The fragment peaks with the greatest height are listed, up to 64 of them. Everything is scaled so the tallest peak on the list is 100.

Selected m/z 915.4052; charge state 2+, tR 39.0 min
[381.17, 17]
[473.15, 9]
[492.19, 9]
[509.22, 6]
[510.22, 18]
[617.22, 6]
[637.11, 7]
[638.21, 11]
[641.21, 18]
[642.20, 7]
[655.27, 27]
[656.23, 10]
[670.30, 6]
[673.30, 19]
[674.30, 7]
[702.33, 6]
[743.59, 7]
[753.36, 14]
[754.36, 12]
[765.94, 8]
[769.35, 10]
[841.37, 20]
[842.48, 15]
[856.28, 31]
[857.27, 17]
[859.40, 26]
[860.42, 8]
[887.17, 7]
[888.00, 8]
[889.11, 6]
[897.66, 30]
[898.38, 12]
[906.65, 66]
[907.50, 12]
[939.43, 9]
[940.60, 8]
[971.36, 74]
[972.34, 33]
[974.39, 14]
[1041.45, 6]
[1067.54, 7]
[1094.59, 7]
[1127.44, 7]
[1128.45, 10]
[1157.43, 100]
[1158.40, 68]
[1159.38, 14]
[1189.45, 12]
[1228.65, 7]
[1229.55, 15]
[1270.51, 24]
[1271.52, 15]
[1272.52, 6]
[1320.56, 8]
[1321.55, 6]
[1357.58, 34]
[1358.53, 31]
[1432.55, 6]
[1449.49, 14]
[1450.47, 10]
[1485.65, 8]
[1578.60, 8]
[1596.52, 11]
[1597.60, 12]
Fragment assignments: y3 at 381.17, y4 at 510.22, y5 at 641.21, y6 at 769.35, y7 at 856.28, y8 at 971.36, y9 at 1157.43, y10 at 1270.51, y11 at 1357.58, y12 at 1485.65, y12(2+) at 743.59, b5 at 473.15, b7 at 673.30, b8 at 859.40, b9 at 974.39, b11 at 1189.45, b12 at 1320.56, b13 at 1449.49, b14 at 1596.52, y4-H2O at 492.19, y11-H2O(2+) at 670.30, b7-H2O at 655.27, b8-H2O at 841.37, b13-NH3 at 1432.55, b14-H2O at 1578.60, prec-H2O(2+) at 906.65, y5 isotope at 642.20, b7 isotope at 674.30, y7 isotope at 857.27, b8 isotope at 860.42, y8 isotope at 972.34, y9 isotope at 1158.40, y10 isotope at 1271.52, b12 isotope at 1321.55, y11 isotope at 1358.53, b13 isotope at 1450.47
Sequence: GGTEQSLWDSQMEFSK 99%
Formula: C78H116N20O29S
Calculated monoisotopic mass: 1828.7938 Da
Precursor error: +1.1 ppm
Explained intensity: 74%
Bond coverage: 11 of 15
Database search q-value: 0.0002
Neutral mass: 1828.796 Da

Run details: Synthetic tryptic peptide pools, 1 h LC gradient, Orbitrap Fusion Lumos, DDA with HCD, ion trap CID, ETD fragmentation methods. Conditions of this sample: run type: standard; material: synthetic tryptic peptide pool. Ions fragmented via CID. Fragments were measured at unit resolution, so match them within 0.5 m/z. The sample consists of synthetic peptides.